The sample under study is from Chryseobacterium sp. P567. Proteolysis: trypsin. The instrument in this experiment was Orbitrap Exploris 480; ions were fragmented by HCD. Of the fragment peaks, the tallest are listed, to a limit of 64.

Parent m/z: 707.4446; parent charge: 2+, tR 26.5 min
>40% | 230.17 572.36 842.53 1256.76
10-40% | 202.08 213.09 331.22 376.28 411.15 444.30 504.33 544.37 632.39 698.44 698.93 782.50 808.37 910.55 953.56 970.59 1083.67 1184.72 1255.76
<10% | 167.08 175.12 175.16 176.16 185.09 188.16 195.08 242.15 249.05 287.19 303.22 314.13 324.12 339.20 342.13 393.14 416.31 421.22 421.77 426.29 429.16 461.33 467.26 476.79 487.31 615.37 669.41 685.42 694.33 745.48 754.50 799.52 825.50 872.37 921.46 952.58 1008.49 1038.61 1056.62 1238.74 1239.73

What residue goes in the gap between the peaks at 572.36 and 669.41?
The residue mass of proline (P) is 97.05, which matches the gap of 97.05.

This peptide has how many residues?
8 residues long.

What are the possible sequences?
[TMT6plex]-TLQPLQQK[TMT6plex]
Confidence: 99%

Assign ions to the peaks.
tag ion = 230.17, LQ internal = 242.15, a1+ = 303.22, b1+ = 331.22, LQP internal = 339.20, y1+ = 376.28, a2+ = 416.31, y5++ = 421.77, b2-H2O+ = 426.29, b2+ = 444.30, QPLQ internal = 467.26, y2-NH3+ = 487.31, y2+ = 504.33, a3+ = 544.37, b3+ = 572.36, y3-NH3+ = 615.37, y3+ = 632.39, b4+ = 669.41, parent-H2O++ = 698.44, parent-NH3++ = 698.93, y4+ = 745.48, a5+ = 754.50, b5+ = 782.50, y5-NH3+ = 825.50, y5+ = 842.53, b6+ = 910.55, y6-NH3+ = 953.56, y6+ = 970.59, b7+ = 1038.61, y7+ = 1083.67

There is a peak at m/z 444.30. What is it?
The ion b2+ accounts for m/z 444.30: the first 2 residues (TL), charge 1+.

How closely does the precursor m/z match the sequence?
Referenced to the computed m/z of 707.4451, the error is -0.7 ppm.